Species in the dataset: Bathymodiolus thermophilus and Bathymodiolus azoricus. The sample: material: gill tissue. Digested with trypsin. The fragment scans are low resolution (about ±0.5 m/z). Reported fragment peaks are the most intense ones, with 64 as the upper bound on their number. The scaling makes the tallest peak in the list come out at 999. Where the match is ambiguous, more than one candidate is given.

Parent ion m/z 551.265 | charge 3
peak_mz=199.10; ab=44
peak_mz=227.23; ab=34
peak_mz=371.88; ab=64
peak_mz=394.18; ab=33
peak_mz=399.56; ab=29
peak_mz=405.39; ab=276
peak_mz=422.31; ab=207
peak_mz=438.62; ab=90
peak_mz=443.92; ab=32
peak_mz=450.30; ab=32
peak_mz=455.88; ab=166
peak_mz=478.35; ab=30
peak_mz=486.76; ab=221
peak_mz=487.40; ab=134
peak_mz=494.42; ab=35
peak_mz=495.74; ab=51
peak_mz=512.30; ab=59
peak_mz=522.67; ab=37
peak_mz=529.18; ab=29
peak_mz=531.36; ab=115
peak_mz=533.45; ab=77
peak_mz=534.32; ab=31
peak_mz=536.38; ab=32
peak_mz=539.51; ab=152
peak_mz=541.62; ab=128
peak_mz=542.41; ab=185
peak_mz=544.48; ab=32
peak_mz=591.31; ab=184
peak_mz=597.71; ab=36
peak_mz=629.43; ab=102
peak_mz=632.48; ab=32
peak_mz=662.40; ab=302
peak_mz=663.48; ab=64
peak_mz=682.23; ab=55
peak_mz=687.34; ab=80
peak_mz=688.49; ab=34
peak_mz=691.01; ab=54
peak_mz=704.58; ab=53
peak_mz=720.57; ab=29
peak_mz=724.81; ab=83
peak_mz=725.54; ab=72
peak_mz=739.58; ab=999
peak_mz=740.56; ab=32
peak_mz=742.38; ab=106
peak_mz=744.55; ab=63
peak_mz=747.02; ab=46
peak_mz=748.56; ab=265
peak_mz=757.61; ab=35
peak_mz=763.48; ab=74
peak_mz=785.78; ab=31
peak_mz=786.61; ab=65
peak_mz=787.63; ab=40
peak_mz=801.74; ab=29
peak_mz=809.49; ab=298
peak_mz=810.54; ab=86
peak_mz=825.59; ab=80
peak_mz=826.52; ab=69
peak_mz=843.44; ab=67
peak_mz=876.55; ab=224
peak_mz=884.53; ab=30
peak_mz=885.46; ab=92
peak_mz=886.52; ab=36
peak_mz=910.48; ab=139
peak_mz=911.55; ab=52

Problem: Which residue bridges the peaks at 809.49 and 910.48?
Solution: Gap: 100.99 | Match: threonine (T) | Residue mass: 101.05

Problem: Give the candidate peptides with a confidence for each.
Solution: GVDDNQLTFADETVK (confidence 0.99)

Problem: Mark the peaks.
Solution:
- 591.31: y5
- 662.40: y6
- 809.49: y7
- 405.39: y7^2
- 910.48: y8
- 455.88: y8^2
- 512.30: y9^2
- 691.01: y12^2
- 748.56: y13^2
- 629.43: b6
- 742.38: b7
- 843.44: b8
- 422.31: b8^2
- 495.74: b9^2
- 531.36: b10^2
- 739.58: y13-H2O^2
- 486.76: b9-H2O^2
- 663.48: y6 iso1
- 810.54: y7 iso1
- 911.55: y8 iso1

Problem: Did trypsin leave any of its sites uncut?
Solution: Missed cleavages: none.

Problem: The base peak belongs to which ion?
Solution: At m/z 739.58: y13-H2O^2, corresponding to the last 13 residues (DDNQLTFADETVK), charge 2+ after loss of water.